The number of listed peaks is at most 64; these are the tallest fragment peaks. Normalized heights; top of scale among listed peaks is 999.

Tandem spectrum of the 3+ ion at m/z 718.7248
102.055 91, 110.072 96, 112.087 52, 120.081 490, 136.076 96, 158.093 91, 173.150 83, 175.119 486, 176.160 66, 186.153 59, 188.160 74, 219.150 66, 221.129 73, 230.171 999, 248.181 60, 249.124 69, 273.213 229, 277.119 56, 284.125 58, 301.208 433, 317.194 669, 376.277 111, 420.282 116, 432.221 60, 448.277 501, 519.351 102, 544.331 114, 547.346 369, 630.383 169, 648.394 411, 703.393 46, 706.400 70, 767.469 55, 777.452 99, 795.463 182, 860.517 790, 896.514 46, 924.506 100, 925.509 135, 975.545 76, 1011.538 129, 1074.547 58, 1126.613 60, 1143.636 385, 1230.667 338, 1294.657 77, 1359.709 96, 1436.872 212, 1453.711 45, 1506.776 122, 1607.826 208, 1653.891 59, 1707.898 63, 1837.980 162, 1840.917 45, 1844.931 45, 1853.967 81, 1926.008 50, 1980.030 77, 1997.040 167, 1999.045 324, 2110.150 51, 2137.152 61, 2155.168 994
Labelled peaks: 230.171 -> cleaved tag | 860.517 -> y6 | 317.194 -> y3 | 448.277 -> b2 | 120.081 -> imm(F) | 175.119 -> y1 | 301.208 -> b1 | 648.394 -> b4 | 1143.636 -> y9 | 547.346 -> b3 | 1230.667 -> y10 | 273.213 -> a1 | 1607.826 -> y13 | 795.463 -> b5 | 630.383 -> b4-H2O | 1837.980 -> b13 | 1011.538 -> b7 | 1506.776 -> y12 | 420.282 -> a2 | 544.331 -> internal DAK(tmt) | 519.351 -> a3 | 924.506 -> b6 | 777.452 -> b5-H2O | 1359.709 -> y11 | 102.055 -> imm(E) | 158.093 -> y1-NH3 | 1853.967 -> y15 | 1294.657 -> b10 | 975.545 -> y7 | 221.129 -> internal TF-CO | 249.124 -> internal TF | 1126.613 -> y9-NH3 | 432.221 -> y4 | 284.125 -> internal PAD | 277.119 -> internal FE | 767.469 -> a5 | 112.087 -> imm(R-NH3) | 896.514 -> a6
Peptide: (tmt)-AFVTFESPADAK(tmt)DAAR 99%
Modifications: a TMT 6/10/11-plex tag on the N-terminus and a TMT 6/10/11-plex tag on K12
Formula: C91[13C]8H154N22[15N]2O29
Theoretical neutral mass: 2153.1523 Da
Precursor error: +0.1 ppm
Matched intensity: 73%
Bonds covered: 12 of 15
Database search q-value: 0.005
Order taken from the database: P8-A9, A11-K12

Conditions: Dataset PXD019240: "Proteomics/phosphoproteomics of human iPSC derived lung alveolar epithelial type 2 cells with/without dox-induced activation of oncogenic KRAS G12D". Organism of origin: Homo sapiens. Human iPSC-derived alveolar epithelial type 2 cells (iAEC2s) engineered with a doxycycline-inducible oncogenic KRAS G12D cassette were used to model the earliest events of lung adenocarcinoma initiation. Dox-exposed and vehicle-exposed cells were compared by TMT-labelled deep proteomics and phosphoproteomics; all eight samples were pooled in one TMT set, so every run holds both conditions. Sample conditions: strain: iPSC line with NKX2-1 GFP and SFTPC tdTomato reporters; material: iPSC-derived alveolar epithelial type 2 cells; genotype: doxycycline-inducible KRAS G12D in AAVS1; extract: whole proteome; tmt mix: doxycycline vs vehicle. The digestion used trypsin. The mass spectrometer was Q Exactive HF-X. Peaks come from MaxQuant's processed lists, in which most multiply charged fragments are given as 1+.